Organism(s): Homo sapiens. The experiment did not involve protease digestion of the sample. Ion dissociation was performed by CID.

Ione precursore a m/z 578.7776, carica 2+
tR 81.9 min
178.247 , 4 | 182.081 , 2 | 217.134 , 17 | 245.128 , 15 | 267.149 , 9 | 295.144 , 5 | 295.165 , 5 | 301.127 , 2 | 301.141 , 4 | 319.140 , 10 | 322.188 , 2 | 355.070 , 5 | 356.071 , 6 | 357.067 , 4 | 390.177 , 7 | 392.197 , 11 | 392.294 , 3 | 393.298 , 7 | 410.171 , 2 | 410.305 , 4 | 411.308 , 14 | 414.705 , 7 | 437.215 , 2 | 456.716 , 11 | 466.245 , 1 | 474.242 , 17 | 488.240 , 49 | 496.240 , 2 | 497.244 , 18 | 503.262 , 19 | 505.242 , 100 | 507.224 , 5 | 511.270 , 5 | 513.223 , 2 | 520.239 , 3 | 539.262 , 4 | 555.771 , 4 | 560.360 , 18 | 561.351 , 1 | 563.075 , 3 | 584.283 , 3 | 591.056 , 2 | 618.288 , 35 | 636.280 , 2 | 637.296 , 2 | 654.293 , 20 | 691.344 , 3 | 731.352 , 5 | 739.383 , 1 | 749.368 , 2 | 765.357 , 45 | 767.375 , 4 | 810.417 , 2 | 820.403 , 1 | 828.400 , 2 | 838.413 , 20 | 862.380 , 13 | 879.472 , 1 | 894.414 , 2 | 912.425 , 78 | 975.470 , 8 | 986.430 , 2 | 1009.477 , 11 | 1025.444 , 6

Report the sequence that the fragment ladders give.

Precursor: m/z 578.7776; charge: 2+; neutral mass: 1155.541 Da.

Beginning at water plus a proton (19.018), read the y ions from the C-terminus:
y1 182.081: +163.063 = Y
y2 319.140: +137.059 = H
y3 390.177: +71.037 = A
y4 503.262: +113.085 = L/I
y5 618.288: +115.026 = D
y6 765.357: +147.069 = F
y7 912.425: +147.068 = F
y8 1009.477: +97.052 = P
Subtract the last y ion from the whole peptide (MH+): 147.07 = F

b ladder, read from the N-terminal end, beginning with a proton (1.007):
b2 245.128: +244.121 = a gap, perhaps F + P, or L/I + M
b3 392.197: +147.069 = F
b4 539.262: +147.065 = F
b5 654.293: +115.031 = D
b6 767.375: +113.082 = L/I
b7 838.413: +71.038 = A
b8 975.470: +137.057 = H
What remains between the final b ion and the whole peptide (MH+, less water)? 163.07 = Y

With a calculated mass of 1155.539 Da, FPFFDIAHY is the matched peptide. Telling L from I takes more than these masses.

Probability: 99%
Annotated peaks: 182.081 is y1, 319.140 is y2, 390.177 is y3, 503.262 is y4, 618.288 is y5, 765.357 is y6, 912.425 is y7, 456.716 is y7++, 1009.477 is y8, 505.242 is y8++, 245.128 is b2, 392.197 is b3, 539.262 is b4, 654.293 is b5, 767.375 is b6, 838.413 is b7, 975.470 is b8, 488.240 is b8++, 301.127 is y2-H2O, 894.414 is y7-H2O, 496.240 is y8-H2O++, 636.280 is b5-H2O, 749.368 is b6-H2O, 820.403 is b7-H2O, 217.134 is a2, 511.270 is a4, 739.383 is a6, 810.417 is a7, 267.149 is int(FF-CO), 295.144 is int(FF), 322.188 is int(IAH), 410.171 is int(FFD), 437.215 is int(DIAH), 507.224 is int(PFFD), 691.344 is int(PFFDIA)